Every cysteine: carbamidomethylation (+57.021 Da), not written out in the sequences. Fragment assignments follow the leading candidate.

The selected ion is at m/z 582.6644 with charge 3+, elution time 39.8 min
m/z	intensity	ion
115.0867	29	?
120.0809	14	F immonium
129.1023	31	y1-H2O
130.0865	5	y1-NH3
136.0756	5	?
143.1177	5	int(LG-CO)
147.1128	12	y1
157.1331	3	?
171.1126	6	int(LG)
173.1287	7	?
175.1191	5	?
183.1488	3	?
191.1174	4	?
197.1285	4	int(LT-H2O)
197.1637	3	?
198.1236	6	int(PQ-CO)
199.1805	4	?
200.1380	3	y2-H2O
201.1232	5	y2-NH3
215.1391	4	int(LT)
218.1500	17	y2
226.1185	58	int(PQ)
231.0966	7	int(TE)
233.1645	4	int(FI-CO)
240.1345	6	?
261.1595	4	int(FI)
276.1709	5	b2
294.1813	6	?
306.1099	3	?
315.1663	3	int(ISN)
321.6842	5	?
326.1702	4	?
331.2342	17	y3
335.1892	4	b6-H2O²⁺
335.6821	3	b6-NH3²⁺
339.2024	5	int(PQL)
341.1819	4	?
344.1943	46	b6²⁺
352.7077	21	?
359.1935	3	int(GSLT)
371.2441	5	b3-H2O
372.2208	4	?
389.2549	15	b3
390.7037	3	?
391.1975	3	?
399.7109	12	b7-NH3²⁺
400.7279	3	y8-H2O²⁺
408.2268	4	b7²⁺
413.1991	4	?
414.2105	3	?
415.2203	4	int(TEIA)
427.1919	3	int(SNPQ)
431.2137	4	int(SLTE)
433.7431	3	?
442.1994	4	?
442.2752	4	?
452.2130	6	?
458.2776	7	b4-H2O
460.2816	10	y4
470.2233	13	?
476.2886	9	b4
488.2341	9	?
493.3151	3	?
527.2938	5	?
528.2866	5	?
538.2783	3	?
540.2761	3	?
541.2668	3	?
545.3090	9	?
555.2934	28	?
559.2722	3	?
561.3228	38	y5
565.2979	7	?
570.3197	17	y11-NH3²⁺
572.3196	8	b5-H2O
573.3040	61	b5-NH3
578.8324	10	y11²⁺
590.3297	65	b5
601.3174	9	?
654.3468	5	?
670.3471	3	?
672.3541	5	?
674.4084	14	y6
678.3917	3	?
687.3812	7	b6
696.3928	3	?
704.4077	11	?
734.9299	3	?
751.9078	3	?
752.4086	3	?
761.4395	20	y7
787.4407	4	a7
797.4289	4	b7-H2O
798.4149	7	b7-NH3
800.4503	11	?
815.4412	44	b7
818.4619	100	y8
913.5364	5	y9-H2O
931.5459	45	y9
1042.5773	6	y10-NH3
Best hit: KFISNPQLGSLTEIAK
Assignment confidence: 0.99
Modified residues: none; Molecular formula: C79H132N20O24; Share of listed intensity explained: 73%; Cleavages seen: 14 of 15; Order not fixed by the main ion series: K1-F2

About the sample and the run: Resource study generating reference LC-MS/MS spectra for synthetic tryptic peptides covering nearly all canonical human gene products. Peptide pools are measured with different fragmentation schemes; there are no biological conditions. Experimental condition: run type: standard. For these spectra the fragmentation method was HCD. The peptides are synthetic standards.